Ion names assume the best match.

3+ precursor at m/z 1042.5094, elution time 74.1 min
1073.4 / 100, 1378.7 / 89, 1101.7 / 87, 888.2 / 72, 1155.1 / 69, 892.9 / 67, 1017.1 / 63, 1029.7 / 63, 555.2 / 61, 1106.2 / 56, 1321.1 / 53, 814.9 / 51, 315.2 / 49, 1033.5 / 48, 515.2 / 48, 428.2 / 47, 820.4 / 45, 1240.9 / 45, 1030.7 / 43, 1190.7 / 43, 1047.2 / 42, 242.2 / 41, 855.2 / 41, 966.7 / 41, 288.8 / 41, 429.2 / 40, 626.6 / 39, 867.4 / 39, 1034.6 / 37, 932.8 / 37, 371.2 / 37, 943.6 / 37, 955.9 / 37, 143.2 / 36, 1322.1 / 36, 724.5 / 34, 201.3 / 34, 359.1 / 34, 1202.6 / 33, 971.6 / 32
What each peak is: 143.2 (b2) | 242.2 (b3) | 359.1 (y3) | 371.2 (b4) | 888.2 (y15 2+) | 1029.7 (y9) | 1030.7 (y9 isotope) | 1073.4 (y18 2+) | 1155.1 (y19 2+) | 1240.9 (y21 2+) | 1321.1 (y22 2+) | 1378.7 (y23 2+)
Possible peptides:
* AAVEDC(cam)TAYLQEREQFGQPIGQFQALR - probable
Mods: carbamidomethylation on C6
Intensity explained: 35%
Bond coverage: 10 of 26
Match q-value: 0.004
Precursor neutral mass: 3124.506 Da
Residues the ladder does not order: T7-A8, L10-E12, R13-Q18, P19-Q24, A25-R27

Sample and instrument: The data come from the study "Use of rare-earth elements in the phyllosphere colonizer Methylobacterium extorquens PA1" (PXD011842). The sample was sourced from Methylorubrum extorquens PA1. Recorded for this sample: strain: PA1; material: bacterial cells. The sample was digested using trypsin. Which instrument and fragmentation? Orbitrap Fusion and HCD. The fragment scans are low resolution (about ±0.5 m/z).